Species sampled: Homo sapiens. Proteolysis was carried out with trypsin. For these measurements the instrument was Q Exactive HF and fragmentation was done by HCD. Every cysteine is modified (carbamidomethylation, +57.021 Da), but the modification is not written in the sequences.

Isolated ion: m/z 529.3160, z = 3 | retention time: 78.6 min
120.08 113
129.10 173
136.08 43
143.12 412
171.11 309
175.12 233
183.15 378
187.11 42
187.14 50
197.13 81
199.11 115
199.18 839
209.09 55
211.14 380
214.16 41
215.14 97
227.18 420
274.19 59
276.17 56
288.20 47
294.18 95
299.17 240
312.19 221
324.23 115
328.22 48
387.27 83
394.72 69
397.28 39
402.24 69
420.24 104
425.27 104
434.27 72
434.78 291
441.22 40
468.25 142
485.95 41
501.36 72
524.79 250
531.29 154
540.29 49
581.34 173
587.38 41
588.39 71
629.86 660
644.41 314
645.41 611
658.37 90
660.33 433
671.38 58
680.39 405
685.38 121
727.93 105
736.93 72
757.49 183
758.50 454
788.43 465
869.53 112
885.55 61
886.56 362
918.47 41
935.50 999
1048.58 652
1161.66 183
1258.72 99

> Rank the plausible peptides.
1. ILTPIIFKEENLR - very high

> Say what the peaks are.
imm. F 120.08
int. TP-CO 171.11
y1 175.12
int. PI-CO 183.15
int. LT-CO 187.14
int. LT-H2O 197.13
int. TP 199.11
a2 199.18
int. PI 211.14
int. LT 215.14
b2 227.18
int. FK 276.17
y2 288.20
int. LTP-H2O 294.18
int. LTP 312.19
int. PII 324.23
b3 328.22
y6^2 394.72
a4 397.28
y3 402.24
y10^3 420.24
b4 425.27
y7^2 468.25
y8^2 524.79
y4 531.29
y9^2 581.34
y10^2 629.86
y5 660.33
y11-H2O^2 671.38
y11^2 680.39
y12-H2O^2 727.93
y12^2 736.93
y6 788.43
y7-NH3 918.47
y7 935.50
y8 1048.58
y9 1161.66
y10 1258.72